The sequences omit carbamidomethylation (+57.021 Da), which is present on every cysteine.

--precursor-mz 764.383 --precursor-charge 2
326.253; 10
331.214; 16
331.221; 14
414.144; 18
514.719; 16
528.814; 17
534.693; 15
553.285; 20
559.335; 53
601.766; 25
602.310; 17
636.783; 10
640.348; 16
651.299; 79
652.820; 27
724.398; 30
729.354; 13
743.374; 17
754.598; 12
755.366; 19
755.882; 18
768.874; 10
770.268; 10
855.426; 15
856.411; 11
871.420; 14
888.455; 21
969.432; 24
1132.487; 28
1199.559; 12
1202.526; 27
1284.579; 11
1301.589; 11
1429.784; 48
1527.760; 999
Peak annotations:
y2+: 331.221
y4+: 559.335
y7+: 888.455
y9+: 1202.526
y9++: 601.766
y10+: 1301.589
y10++: 651.299
b8+: 969.432
y7-NH3+: 871.420
y10-NH3+: 1284.579
precursor+: 1527.760
Candidate: LIVAY[Phospho]VDDLDRR [high, 90%]
Modified residues: phosphorylation on Y5 | Elemental formula: C64H107N18O23P | Calculated mass: 1526.7494 Da | Bond coverage: 5 of 11 | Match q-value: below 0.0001 | From protein: Transcription elongation regulator 1 (TCERG1, O14776) | Protein positions: 1070-1081 | Protein's organism: Homo sapiens | Neutral mass: 1526.751 Da | Order taken from the database: A4-Y5, V6-D8, L9-D10

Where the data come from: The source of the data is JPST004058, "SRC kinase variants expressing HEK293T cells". The specimen is from Homo sapiens. Conditions of this sample: strain: HEK293T; material: cell lysate; extract: TiO2 phosphopeptide enrichment. Digestion of the proteins employed trypsin.